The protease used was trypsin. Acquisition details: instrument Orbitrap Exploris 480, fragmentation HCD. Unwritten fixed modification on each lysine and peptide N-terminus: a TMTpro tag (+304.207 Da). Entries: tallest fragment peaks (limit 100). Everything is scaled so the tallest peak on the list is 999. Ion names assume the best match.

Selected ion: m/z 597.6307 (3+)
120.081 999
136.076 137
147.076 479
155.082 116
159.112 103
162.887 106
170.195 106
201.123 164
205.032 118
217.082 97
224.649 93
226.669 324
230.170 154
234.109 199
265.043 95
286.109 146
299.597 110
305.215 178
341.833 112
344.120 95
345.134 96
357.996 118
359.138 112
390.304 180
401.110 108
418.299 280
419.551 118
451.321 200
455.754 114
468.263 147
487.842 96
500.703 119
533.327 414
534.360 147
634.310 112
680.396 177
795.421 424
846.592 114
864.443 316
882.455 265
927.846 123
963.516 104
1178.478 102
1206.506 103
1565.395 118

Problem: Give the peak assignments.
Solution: 120.08 -> imm. F | 147.08 -> y_1 | 795.42 -> b_4 | 533.33 -> b_2 | 864.44 -> b_5-H2O | 418.30 -> b_1 | 882.46 -> b_5 | 234.11 -> y_2 | 390.30 -> a_1 | 305.22 -> tag ion | 680.40 -> b_3 | 201.12 -> int. SI | 963.52 -> b_6-H2O | 217.08 -> y_2-NH3

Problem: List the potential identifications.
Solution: IDFDSVSSIMASSQ
Assignment confidence: confident

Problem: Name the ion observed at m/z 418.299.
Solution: m/z 418.299 is due to b_1, that is, the first residue (I), charge 1+.